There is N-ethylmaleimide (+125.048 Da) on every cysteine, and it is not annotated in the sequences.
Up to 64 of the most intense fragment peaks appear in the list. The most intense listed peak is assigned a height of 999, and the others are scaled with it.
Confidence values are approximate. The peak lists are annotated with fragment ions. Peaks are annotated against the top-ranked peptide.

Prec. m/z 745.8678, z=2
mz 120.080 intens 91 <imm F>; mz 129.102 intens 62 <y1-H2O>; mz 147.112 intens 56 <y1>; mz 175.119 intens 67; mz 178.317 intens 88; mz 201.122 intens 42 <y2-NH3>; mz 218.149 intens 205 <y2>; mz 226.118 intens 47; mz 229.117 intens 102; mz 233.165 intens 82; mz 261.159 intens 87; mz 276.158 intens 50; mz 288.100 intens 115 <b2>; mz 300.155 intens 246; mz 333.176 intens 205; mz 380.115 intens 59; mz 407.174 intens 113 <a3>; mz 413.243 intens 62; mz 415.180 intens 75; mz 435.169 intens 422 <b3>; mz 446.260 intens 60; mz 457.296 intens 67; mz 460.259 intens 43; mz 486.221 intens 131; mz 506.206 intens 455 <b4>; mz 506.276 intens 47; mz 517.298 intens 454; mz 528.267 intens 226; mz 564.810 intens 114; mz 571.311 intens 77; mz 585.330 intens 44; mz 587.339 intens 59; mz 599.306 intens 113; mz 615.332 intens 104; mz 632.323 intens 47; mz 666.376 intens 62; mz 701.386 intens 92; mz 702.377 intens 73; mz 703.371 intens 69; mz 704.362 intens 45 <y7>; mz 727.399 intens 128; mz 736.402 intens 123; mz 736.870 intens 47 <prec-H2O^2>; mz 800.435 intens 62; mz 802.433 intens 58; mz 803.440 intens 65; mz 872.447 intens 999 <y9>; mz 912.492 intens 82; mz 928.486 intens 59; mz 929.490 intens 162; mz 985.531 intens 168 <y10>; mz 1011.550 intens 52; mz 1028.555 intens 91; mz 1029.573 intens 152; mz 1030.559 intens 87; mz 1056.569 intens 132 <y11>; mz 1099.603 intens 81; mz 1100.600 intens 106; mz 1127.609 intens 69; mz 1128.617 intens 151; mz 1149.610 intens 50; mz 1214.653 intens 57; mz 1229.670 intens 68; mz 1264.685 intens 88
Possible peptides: {"(ac)-MNFAIPASEQAAAK": "high, 99%"}
PTMs: acetylation on the N-terminus
Precursor mass error: -1.7 ppm
Cleavages seen: 7 of 13
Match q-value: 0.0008

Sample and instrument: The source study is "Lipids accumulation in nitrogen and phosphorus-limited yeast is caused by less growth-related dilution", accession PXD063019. Organisms in this study: Yarrowia lipolytica and Rhodotorula toruloides. The sample: strain: IFO0880; material: cells; method: label-free data-dependent acquisition, Orbitrap Fusion Lumos. Proteins were proteolysed with trypsin. Acquired with HCD fragmentation.